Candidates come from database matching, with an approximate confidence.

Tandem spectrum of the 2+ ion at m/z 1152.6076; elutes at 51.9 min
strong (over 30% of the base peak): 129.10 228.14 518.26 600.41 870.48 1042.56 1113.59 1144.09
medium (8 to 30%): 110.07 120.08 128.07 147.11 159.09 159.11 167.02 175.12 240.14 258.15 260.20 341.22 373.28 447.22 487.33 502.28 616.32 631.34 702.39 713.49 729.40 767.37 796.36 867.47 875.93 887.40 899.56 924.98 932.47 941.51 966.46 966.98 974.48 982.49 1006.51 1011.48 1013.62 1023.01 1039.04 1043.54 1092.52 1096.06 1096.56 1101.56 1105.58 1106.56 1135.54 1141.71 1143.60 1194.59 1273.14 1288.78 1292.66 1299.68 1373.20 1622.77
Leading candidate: INIDDSNDEFKNWILNIIK
ID confidence: 0.99
Modified residues: none
Intensity explained: 47%
Cleavages seen: 14 of 18
Protein match: CutA1 divalent ion tolerance protein Related Protein (MMP1163, Q6LY30)
Residues: 86-104
Observed mass: 2303.201 Da
Residues whose order the peaks leave open: S6-E9, N12-W13
Identified fragments:
m/z 120.08: F immonium
m/z 129.10: y1-H2O
m/z 147.11: y1
m/z 159.09: W immonium
m/z 228.14: b2
m/z 260.20: y2
m/z 341.22: b3
m/z 373.28: y3
m/z 487.33: y4
m/z 600.41: y5
m/z 713.49: y6
m/z 796.36: b13^2
m/z 867.47: y14^2
m/z 924.98: y15^2
m/z 966.46: b16^2
m/z 982.49: y16^2
m/z 1013.62: y8
m/z 1023.01: b17^2
m/z 1039.04: y17^2
m/z 1096.06: y18^2
m/z 1096.56: y18^2+i
m/z 1141.71: y9
m/z 1143.60: prec-H2O^2
m/z 1144.09: prec-NH3^2
m/z 1288.78: y10

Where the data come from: Organisms in this study: Nitratidesulfovibrio vulgaris str. Hildenborough and Methanococcus maripaludis S2. Recorded for this sample: material: whole cells; medium: CCMA medium, anaerobic, 37 °C; time: stationary phase. Peptides were produced with trypsin as the protease. Acquisition details: instrument Orbitrap Exploris 480, fragmentation HCD.